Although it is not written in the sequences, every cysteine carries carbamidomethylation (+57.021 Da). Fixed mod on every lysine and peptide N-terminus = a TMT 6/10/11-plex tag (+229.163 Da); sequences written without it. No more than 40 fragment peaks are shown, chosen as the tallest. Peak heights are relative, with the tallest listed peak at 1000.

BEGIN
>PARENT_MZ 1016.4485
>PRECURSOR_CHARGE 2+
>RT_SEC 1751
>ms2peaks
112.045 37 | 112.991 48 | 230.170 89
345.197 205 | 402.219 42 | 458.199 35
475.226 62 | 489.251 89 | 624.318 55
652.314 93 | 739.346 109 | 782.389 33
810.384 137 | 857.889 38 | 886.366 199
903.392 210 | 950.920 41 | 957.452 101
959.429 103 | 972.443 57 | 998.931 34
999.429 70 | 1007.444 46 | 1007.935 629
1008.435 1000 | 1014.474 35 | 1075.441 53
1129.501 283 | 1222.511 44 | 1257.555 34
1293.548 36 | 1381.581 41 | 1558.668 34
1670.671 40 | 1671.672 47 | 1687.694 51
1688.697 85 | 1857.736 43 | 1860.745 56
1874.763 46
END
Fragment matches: 475.226 -> y4, 903.392 -> y8, 1075.441 -> y10, 1222.511 -> y11, 1293.548 -> y12, 1687.694 -> y16, 345.197 -> b1, 402.219 -> b2, 489.251 -> b3, 652.314 -> b4, 739.346 -> b5, 810.384 -> b6, 957.452 -> b7, 1014.474 -> b8, 1129.501 -> b9, 1257.555 -> b10, 458.199 -> y4-17, 886.366 -> y8-17, 1670.671 -> y16-17, 624.318 -> a4, 782.389 -> a6, 1007.444 -> parent-18^2, 1007.935 -> parent-17^2, 230.170 -> intact tag, 1008.435 -> parent-17^2 13C, 1671.672 -> y16-17 13C, 1688.697 -> y16 13C
Proposed sequence: DGSYSAFGDQNGEREGN
ID confidence: almost certain, 99%
Other possibilities: none close
PTMs: only the fixed ones
Monoisotopic mass: 2030.8769 Da
Explained intensity: 86%
Bonds covered: 11 of 16
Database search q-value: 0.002
Order taken from the database: N11-E13, R14-N17

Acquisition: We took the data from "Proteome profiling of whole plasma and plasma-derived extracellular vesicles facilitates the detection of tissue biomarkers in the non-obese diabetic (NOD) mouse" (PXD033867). The biological material was derived from Mus musculus. Experimental condition: strain: NOD; fraction: HiRIEF fraction 02. Digestion protease: trypsin. Precursors were fragmented using HCD; instrument: Q Exactive HF.